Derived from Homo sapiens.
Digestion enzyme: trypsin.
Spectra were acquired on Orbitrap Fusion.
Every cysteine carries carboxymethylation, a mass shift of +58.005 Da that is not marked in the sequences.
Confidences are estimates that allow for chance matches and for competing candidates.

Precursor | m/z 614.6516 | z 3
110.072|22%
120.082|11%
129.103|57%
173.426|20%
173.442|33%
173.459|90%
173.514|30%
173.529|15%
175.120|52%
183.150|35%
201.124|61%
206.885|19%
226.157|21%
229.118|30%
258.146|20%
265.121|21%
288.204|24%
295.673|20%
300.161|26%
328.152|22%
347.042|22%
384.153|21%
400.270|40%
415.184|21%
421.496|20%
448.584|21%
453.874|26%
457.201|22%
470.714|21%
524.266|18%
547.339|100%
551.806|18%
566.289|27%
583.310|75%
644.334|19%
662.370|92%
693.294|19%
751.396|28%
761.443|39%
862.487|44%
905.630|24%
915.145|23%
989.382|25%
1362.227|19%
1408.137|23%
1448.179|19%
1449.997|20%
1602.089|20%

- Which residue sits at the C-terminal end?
  That is arginine (R).

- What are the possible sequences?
  KPIEDPANDTVDFPKR
Confidence: 0.99

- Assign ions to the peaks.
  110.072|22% unknown
120.082|11% imm. F
129.103|57% unknown
173.426|20% unknown
173.442|33% unknown
173.459|90% unknown
173.514|30% unknown
173.529|15% unknown
175.120|52% y_1
183.150|35% unknown
201.124|61% unknown
206.885|19% unknown
226.157|21% b_2
229.118|30% unknown
258.146|20% unknown
265.121|21% unknown
288.204|24% unknown
295.673|20% unknown
300.161|26% unknown
328.152|22% unknown
347.042|22% unknown
384.153|21% unknown
400.270|40% y_3
415.184|21% unknown
421.496|20% unknown
448.584|21% unknown
453.874|26% unknown
457.201|22% unknown
470.714|21% unknown
524.266|18% unknown
547.339|100% y_4
551.806|18% unknown
566.289|27% b_5-17
583.310|75% b_5
644.334|19% unknown
662.370|92% y_5
693.294|19% unknown
751.396|28% b_7
761.443|39% y_6
862.487|44% y_7
905.630|24% unknown
915.145|23% unknown
989.382|25% unknown
1362.227|19% unknown
1408.137|23% unknown
1448.179|19% unknown
1449.997|20% unknown
1602.089|20% unknown

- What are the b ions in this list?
  b2, b5 and b7.

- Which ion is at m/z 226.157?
  That peak, m/z 226.157, is b_2: the first 2 residues (KP), charge 1+.

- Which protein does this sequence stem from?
  Catenin delta-1 (CTNND1, O60716), residues 634 to 649.

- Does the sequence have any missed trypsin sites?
  Cleavage was missed after K15, for a total of 1.